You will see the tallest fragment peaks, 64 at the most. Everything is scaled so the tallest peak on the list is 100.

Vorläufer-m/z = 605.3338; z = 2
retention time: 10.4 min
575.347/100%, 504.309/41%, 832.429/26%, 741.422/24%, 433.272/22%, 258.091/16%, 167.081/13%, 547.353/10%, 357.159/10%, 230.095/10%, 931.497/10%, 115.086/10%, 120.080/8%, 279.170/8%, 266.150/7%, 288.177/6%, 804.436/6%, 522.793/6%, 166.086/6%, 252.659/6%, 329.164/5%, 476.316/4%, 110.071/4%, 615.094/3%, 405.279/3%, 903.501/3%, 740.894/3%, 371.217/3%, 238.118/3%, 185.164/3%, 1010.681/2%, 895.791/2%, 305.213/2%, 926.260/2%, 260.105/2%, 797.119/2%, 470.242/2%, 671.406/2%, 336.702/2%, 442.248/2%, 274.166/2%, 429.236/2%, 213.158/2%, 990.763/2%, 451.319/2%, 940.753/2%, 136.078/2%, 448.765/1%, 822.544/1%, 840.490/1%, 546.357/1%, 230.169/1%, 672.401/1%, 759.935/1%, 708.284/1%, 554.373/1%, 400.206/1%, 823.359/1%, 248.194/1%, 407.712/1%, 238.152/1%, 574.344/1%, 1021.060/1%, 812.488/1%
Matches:
1. [TMTpro]-QAAPC[Carbamidomethyl]VLF | 0.99
PTMs: a TMTpro tag on the N-terminus and carbamidomethylation on C5
Monoisotopic mass: 1208.6548 Da
Error: -1.5 ppm
Bond coverage: 7 of 7
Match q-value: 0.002
Source protein: Transitional endoplasmic reticulum ATPase (VCP, P55072)
Organism: Homo sapiens
Measured neutral mass: 1208.653 Da
Cleavage: one end was not made by the enzyme
Annotation:
575.347/100% = b3, 504.309/41% = b2, 832.429/26% = b5, 741.422/24% = n/a, 433.272/22% = b1, 258.091/16% = PC[Carbamidomethyl] internal, 167.081/13% = n/a, 547.353/10% = a3, 357.159/10% = PC[Carbamidomethyl]V internal, 230.095/10% = PC[Carbamidomethyl]-28 internal, 931.497/10% = b6, 115.086/10% = n/a, 120.080/8% = imm F, 279.170/8% = y2, 266.150/7% = n/a, 288.177/6% = n/a, 804.436/6% = a5, 522.793/6% = n/a, 166.086/6% = y1, 252.659/6% = n/a, 329.164/5% = n/a, 476.316/4% = a2, 110.071/4% = n/a, 615.094/3% = n/a, 405.279/3% = a1, 903.501/3% = a6, 740.894/3% = n/a, 371.217/3% = n/a, 238.118/3% = n/a, 185.164/3% = VL-28 internal, 1010.681/2% = n/a, 895.791/2% = n/a, 305.213/2% = whole tag, 926.260/2% = n/a, 260.105/2% = C[Carbamidomethyl]V internal, 797.119/2% = n/a, 470.242/2% = PC[Carbamidomethyl]VL internal, 671.406/2% = n/a, 336.702/2% = n/a, 442.248/2% = n/a, 274.166/2% = n/a, 429.236/2% = n/a, 213.158/2% = VL internal, 990.763/2% = n/a, 451.319/2% = n/a, 940.753/2% = n/a, 136.078/2% = n/a, 448.765/1% = n/a, 822.544/1% = n/a, 840.490/1% = n/a, 546.357/1% = n/a, 230.169/1% = n/a, 672.401/1% = b4, 759.935/1% = n/a, 708.284/1% = n/a, 554.373/1% = n/a, 400.206/1% = n/a, 823.359/1% = n/a, 248.194/1% = n/a, 407.712/1% = n/a, 238.152/1% = n/a, 574.344/1% = n/a, 1021.060/1% = n/a, 812.488/1% = n/a

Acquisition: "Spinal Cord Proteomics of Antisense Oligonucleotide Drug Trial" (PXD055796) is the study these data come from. The sample comes from Homo sapiens. Sample details: run type: fraction series; material: spinal cord tissue; extract: high-pH reversed-phase peptide fraction; fraction: 86. Proteolysis was carried out with trypsin. Instrument and fragmentation method: Orbitrap Astral, HCD.